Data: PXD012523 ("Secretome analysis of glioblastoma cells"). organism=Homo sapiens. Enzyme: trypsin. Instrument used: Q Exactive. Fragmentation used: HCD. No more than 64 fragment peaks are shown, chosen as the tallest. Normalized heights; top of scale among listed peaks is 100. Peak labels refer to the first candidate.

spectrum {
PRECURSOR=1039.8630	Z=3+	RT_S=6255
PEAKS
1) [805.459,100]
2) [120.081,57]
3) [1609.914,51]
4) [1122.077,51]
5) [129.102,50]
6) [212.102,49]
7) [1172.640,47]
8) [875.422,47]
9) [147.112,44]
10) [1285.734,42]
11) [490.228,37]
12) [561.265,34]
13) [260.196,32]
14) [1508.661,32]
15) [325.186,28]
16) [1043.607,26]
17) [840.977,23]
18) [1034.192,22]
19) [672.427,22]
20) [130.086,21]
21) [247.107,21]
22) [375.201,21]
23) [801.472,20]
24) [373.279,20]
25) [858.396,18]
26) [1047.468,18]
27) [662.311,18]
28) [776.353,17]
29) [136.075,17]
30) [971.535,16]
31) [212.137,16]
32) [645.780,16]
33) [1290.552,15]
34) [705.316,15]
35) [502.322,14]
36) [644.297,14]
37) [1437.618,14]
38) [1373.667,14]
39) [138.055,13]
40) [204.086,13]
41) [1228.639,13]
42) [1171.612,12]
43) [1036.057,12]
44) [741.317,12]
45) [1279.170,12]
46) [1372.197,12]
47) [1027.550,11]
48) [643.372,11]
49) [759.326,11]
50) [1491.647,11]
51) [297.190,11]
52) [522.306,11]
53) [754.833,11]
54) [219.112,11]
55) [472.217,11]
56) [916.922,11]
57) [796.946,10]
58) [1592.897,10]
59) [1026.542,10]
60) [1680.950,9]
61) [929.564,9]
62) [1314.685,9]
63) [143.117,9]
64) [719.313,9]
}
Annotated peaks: [(147.112, "y1 +K"), (260.196, "y2 +L"), (373.279, "y3 +L"), (502.322, "y4 +E"), (672.427, "y6 +GL"), (801.472, "y7 +E"), (929.564, "y8 +K"), (1043.607, "y9 +N"), (522.306, "y9 2+"), (1172.640, "y10 +E"), (1285.734, "y11 +L"), (643.372, "y11 2+"), (1609.914, "y14 +PNI"), (805.459, "y14 2+"), (1680.950, "y15 +A"), (840.977, "y15 2+"), (971.535, "y18 2+ +GGF"), (1036.057, "y19 2+ +E"), (1122.077, "y21 2+ +GD"), (1171.612, "y22 2+ +V"), (1228.639, "y23 2+ +N"), (1279.170, "y24 2+ +T"), (1314.685, "y25 2+ +A"), (1372.197, "y26 2+ +D"), (247.107, "b2 +(+26)-YG"), (375.201, "b3 +K"), (490.228, "b4 +D"), (561.265, "b5 +A"), (662.311, "b6 +T"), (776.353, "b7 +N"), (875.422, "b8 +V"), (1047.468, "b10 +GD"), (1290.552, "b13 +EGG"), (645.780, "b13 2+"), (1437.618, "b14 +F"), (719.313, "b14 2+"), (1508.661, "b15 +A"), (754.833, "b15 2+"), (916.922, "b18 2+ +PNI"), (129.102, "y1-H2O"), (130.086, "y1-NH3"), (1592.897, "y14-NH3"), (796.946, "y14-NH3 2+"), (1027.550, "y19-NH3 2+"), (472.217, "b4-H2O"), (644.297, "b6-H2O"), (759.326, "b7-NH3"), (858.396, "b8-NH3"), (1491.647, "b15-NH3"), (219.112, "a2"), (1034.192, "prec-NH3 3+"), (212.102, "internal-PN"), (325.186, "internal-PNI"), (120.081, "immonium F"), (136.075, "immonium Y")]
Best match: (+26)-YGKDATNVGDEGGFAPNILENKEGLELLK
Match confidence: 0.85
Modifications: an acetaldehyde adduct on the N-terminus
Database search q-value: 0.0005
Precursor neutral mass: 3116.567 Da